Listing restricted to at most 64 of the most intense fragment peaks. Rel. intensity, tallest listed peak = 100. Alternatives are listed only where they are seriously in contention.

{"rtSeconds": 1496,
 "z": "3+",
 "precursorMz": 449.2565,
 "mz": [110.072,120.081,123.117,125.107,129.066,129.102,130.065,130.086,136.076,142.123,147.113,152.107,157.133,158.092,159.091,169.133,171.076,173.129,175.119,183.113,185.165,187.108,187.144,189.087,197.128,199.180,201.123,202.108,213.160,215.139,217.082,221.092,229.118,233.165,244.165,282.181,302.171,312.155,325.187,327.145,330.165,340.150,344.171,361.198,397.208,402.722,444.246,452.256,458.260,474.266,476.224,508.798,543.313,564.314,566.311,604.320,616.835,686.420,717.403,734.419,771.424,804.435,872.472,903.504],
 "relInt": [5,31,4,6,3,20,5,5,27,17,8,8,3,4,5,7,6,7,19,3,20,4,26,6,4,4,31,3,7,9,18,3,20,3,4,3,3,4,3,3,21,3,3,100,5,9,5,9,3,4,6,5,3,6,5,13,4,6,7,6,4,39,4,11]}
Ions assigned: 361.198 (y2), 804.435 (y6), 201.123 (int SI), 187.144 (a2), 330.165 (b3), 185.165 (int LV-CO), 229.118 (int DL), 175.119 (y1), 217.082 (int TD), 604.320 (y4), 903.504 (y7), 215.139 (b2), 452.256 (y7(2+)), 402.722 (y6(2+)), 213.160 (int LV), 173.129 (int SI-CO), 717.403 (y5), 189.087 (int TD-CO), 476.224 (y3), 159.091 (Imm-W), 508.798 (y8(2+)), 444.246 (int SIKD), 566.311 (y9(2+)), 616.835 (y10(2+)), 158.092 (y1-NH3), 197.128 (b2-H2O), 312.155 (b3-H2O), 187.108 (int VS), 183.113 (int SI-H2O), 302.171 (a3), 344.171 (y2-NH3)
Assignment: LTDLVSIKDWR
Confidence in the match: 99%
Formula: C61H100N16O18 | Error: +5.6 ppm | Measured neutral mass: 1344.748 Da | Residues whose order the peaks leave open: none

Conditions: Digestion of the proteins employed trypsin. Mass spectrometer Q Exactive, fragmentation HCD.